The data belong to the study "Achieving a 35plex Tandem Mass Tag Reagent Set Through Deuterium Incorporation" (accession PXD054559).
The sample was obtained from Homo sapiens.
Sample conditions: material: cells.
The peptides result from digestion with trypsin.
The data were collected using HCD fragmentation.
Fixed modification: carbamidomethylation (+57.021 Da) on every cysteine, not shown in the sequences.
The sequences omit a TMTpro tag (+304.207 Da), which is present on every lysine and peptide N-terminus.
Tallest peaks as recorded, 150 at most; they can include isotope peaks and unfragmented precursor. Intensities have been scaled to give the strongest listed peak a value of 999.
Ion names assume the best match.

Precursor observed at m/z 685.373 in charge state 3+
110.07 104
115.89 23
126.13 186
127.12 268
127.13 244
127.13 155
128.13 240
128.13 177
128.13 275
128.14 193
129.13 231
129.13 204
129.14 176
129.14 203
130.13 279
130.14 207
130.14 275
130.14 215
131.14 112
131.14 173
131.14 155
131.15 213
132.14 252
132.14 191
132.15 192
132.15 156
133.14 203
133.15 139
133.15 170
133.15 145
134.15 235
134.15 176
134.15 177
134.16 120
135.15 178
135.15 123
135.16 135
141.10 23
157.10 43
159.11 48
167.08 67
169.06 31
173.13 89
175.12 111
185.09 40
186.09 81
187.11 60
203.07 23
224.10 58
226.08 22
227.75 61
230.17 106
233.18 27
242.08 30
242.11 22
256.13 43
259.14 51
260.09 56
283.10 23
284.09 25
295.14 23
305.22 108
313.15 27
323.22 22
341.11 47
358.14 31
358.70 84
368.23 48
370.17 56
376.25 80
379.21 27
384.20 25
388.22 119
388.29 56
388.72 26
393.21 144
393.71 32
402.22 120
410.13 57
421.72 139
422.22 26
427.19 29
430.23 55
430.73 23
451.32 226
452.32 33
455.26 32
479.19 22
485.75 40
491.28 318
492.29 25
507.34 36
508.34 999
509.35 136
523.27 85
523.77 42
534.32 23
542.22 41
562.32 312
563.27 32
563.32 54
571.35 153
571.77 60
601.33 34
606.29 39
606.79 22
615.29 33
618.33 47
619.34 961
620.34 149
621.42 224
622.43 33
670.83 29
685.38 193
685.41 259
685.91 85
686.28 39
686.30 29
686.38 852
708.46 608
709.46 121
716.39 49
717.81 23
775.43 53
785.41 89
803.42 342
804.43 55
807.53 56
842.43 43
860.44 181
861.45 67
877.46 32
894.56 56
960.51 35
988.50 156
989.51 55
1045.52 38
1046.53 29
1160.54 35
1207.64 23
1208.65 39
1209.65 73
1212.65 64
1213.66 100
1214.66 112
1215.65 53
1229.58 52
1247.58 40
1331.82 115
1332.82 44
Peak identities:
126.13  reporter
127.12  reporter
127.13  reporter
127.13  reporter
128.13  reporter
128.13  reporter
128.13  reporter
128.14  reporter
129.13  reporter
129.13  reporter
129.14  reporter
129.14  reporter
130.13  reporter
130.14  reporter
130.14  reporter
130.14  reporter
131.14  reporter
131.14  reporter
131.14  reporter
131.15  reporter
132.14  reporter
132.14  reporter
132.15  reporter
132.15  reporter
133.14  reporter
133.15  reporter
133.15  reporter
133.15  reporter
134.15  reporter
134.15  reporter
134.15  reporter
134.16  reporter
135.15  reporter
135.15  reporter
135.16  reporter
157.10  PS-CO internal
159.11  SV-CO internal
167.08  PS-H2O internal
185.09  PS internal
186.09  GQ internal
187.11  SV internal
203.07  DS internal
224.10  GPS-H2O internal
242.08  GDS-H2O internal
242.11  GPS internal
260.09  GDS internal
305.22  whole tag
313.15  AGPS internal
358.14  GQGD internal
370.17  PSGQ internal
376.25  b1
427.19  PSGQG internal
451.32  y1
452.32  y1 M+1
491.28  b2
492.29  b2 M+1
508.34  y2
509.35  y2 M+1
534.32  a3
542.22  PSGQGD internal
562.32  b3
563.32  b3 M+1
601.33  b4-H2O
619.34  b4
620.34  b4 M+1
621.42  y3
622.43  y3 M+1
685.38  p+++
708.46  y4
709.46  y4 M+1
716.39  b5
775.43  a6
785.41  b6-H2O
803.42  b6
804.43  b6 M+1
807.53  y5
842.43  b7-H2O
860.44  b7
861.45  b7 M+1
894.56  y6
960.51  a8
988.50  b8
989.51  b8 M+1
1045.52  b9
1046.53  b9 M+1
1229.58  b11-H2O
1247.58  b11
Proposed sequence: ADAGPSGQGDSVSIGK, 0.99
PTMs: only the fixed ones | Formula: C74[13C]14H146N20[15N]4O31 | Matched intensity: 75% | Bonds covered: 15 of 15 | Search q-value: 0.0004 | Species: Homo sapiens | Neutral mass: 2053.097 Da